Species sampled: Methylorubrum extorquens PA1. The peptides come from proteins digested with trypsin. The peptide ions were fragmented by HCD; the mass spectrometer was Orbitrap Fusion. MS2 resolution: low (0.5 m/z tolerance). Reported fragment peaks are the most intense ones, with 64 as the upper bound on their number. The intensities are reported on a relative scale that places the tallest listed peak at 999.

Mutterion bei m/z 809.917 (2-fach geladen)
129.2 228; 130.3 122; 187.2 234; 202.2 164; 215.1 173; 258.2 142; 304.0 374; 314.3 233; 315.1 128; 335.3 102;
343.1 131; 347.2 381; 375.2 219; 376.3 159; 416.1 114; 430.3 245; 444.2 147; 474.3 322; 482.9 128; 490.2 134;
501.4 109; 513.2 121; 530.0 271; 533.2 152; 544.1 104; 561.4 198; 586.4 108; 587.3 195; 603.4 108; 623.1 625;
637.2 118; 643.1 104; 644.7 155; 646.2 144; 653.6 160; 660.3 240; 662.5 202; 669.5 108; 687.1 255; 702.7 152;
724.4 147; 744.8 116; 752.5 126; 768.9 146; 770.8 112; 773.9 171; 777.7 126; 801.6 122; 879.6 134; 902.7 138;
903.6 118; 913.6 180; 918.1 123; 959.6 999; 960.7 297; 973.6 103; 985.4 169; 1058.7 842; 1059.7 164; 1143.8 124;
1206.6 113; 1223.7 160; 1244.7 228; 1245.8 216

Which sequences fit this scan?
1. MDGAWVGSIDIAQKK	99%

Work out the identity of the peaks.
mz,ion
959.6,y9
1058.7,y10
623.1,y11++
347.2,a4
304.0,b3
474.3,y4
960.7,y9 isotope
530.0,y10++
687.1,y13++
660.3,b6
1244.7,y11
375.2,b4
1245.8,y11 isotope
587.3,y5
1059.7,y10 isotope
533.2,a5
258.2,y2-NH3
902.7,y8

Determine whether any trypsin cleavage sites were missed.
The number of missed sites is 1: after K14.

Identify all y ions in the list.
y4, y5, y8, y9, y10, y11 and y13.

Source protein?
Formaldehyde-sensing protein EfgA (efgA, P0DX96), residues 43 to 57.

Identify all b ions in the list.
b3, b4 and b6.